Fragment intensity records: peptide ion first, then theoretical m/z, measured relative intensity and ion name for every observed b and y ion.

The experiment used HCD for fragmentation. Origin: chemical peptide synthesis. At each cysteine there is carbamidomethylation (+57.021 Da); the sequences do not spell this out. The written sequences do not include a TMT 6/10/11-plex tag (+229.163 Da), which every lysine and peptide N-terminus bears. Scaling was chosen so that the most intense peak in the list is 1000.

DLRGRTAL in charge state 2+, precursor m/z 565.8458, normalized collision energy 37
132.10|20 <y(1)>
203.14|20 <y(2)>
337.21|200 <y(6)^2>
345.20|270 <b(1)>
393.75|1000 <y(7)^2>
414.26|90 <b(5)^2>
458.28|20 <b(2)>
460.29|10 <y(4)>
464.78|30 <b(6)^2>
500.30|170 <b(7)^2>
517.31|70 <y(5)>
614.38|20 <b(3)>
673.41|20 <y(6)>
786.49|80 <y(7)>

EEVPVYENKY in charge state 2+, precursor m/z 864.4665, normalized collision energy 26
359.21|170 <b(1)>
488.26|650 <b(2)>
539.34|70 <y(2)>
571.31|40 <y(7)^2>
587.32|1000 <b(3)>
620.84|10 <y(8)^2>
653.38|180 <y(3)>
684.38|40 <b(4)>
773.93|310 <b(9)^2>
782.42|110 <y(4)>
783.45|180 <b(5)>
945.49|110 <y(5)>
946.51|70 <b(6)>
1044.56|20 <y(6)>
1075.55|60 <b(7)>
1141.61|670 <y(7)>
1189.59|20 <b(8)>
1240.68|110 <y(8)>
1369.72|60 <y(9)>

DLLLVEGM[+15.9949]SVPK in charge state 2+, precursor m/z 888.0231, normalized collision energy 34
345.20|200 <b(1)>
376.28|80 <y(1)>
458.28|250 <b(2)>
473.33|1000 <y(2)>
571.37|430 <b(3)>
572.40|100 <y(3)>
659.43|70 <y(4)>
684.45|410 <b(4)>
783.52|250 <b(5)>
863.49|50 <y(6)>
912.56|160 <b(6)>
969.58|70 <b(7)>
992.53|50 <y(7)>
1091.60|40 <y(8)>
1116.62|20 <b(8)>
1203.65|40 <b(9)>
1204.68|30 <y(9)>
1302.72|20 <b(10)>

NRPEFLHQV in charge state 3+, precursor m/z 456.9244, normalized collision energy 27
118.09|10 <y(1)>
246.14|70 <y(2)>
250.66|30 <b(2)^2>
363.71|20 <b(4)^2>
383.20|20 <y(3)>
437.24|40 <b(5)^2>
493.78|240 <b(6)^2>
562.31|1000 <b(7)^2>
626.34|50 <b(8)^2>
986.56|40 <b(6)>

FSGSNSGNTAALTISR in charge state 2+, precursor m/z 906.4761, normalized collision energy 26
175.12|476 <y(1)>
262.15|244 <y(2)>
375.24|146 <y(3)>
377.24|1000 <b(1)>
464.27|463 <b(2)>
476.28|329 <y(4)>
521.29|195 <b(3)>
589.37|146 <y(5)>
608.32|207 <b(4)>
660.40|171 <y(6)>
722.37|268 <b(5)>
731.44|146 <y(7)>
809.40|183 <b(6)>
946.53|61 <y(9)>
980.46|146 <b(8)>
1003.55|207 <y(10)>
1081.51|146 <b(9)>
1090.59|244 <y(11)>
1152.55|232 <b(10)>
1204.63|134 <y(12)>
1223.59|256 <b(11)>
1291.66|122 <y(13)>
1336.67|268 <b(12)>
1348.68|317 <y(14)>
1435.71|683 <y(15)>
1550.80|73 <b(14)>

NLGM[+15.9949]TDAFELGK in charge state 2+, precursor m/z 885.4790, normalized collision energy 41
344.21|1000 <b(1)>
376.28|290 <y(1)>
433.30|650 <y(2)>
457.30|330 <b(2)>
514.32|380 <b(3)>
546.38|450 <y(3)>
661.35|50 <b(4)>
675.42|230 <y(4)>
822.49|200 <y(5)>
877.43|70 <b(6)>
893.53|410 <y(6)>
948.47|40 <b(7)>
1008.56|380 <y(7)>
1109.60|110 <y(8)>